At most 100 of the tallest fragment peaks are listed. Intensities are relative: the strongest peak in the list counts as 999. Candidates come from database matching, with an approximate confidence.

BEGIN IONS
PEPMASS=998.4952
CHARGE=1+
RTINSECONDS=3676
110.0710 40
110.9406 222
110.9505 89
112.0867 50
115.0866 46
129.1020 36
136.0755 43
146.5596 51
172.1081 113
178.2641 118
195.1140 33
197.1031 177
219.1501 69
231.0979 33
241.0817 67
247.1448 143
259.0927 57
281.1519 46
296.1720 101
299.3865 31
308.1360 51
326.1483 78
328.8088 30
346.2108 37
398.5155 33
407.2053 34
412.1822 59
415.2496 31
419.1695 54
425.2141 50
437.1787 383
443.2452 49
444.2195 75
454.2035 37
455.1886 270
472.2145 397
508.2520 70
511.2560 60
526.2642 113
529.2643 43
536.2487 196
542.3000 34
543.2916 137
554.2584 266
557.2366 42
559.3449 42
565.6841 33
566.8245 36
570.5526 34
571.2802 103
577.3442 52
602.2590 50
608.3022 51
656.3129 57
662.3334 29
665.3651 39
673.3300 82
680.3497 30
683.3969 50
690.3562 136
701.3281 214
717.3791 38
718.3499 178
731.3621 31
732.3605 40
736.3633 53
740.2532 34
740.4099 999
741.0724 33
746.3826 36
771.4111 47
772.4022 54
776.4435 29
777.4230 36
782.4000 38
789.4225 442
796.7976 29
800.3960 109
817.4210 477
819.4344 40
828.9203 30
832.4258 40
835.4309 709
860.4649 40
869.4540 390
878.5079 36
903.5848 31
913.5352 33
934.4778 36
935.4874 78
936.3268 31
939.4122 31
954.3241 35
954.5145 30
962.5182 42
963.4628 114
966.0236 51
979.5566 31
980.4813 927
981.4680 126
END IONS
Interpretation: EEGRVFVY - 99%
Modifications: none; Elemental formula: C46H67N11O14; Mass error: +1.0 ppm; Matched intensity: 54%; Bond coverage: 7 of 7; Protein match: Integrin alpha-4 (ITGA4, P13612); Position in protein: 335-342; Measured neutral mass: 997.488 Da
Annotated peaks: 740.4099 is y6; 980.4813 is precursor-18; 817.4210 is b7; 789.4225 is a7; 472.2145 is b4; 869.4540 is y7; 455.1886 is b4-17; 554.2584 is b5-17; 701.3281 is b6-17; 718.3499 is b6; 247.1448 is int(VF); 543.2916 is a5; 690.3562 is a6; 981.4680 is precursor-17; 800.3960 is b7-17; 571.2802 is b5; 444.2195 is a4; 219.1501 is int(VF-28); 259.0927 is b2; 683.3969 is y5; 112.0867 is Imm-R-17; 281.1519 is y2; 136.0755 is Imm-Y; 346.2108 is int(VFV); 454.2035 is b4-18; 231.0979 is a2

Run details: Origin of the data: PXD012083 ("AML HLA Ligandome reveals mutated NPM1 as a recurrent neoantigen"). organism=Homo sapiens. A protease was not used on the sample before the peptides were measured. Precursor fragmentation: HCD.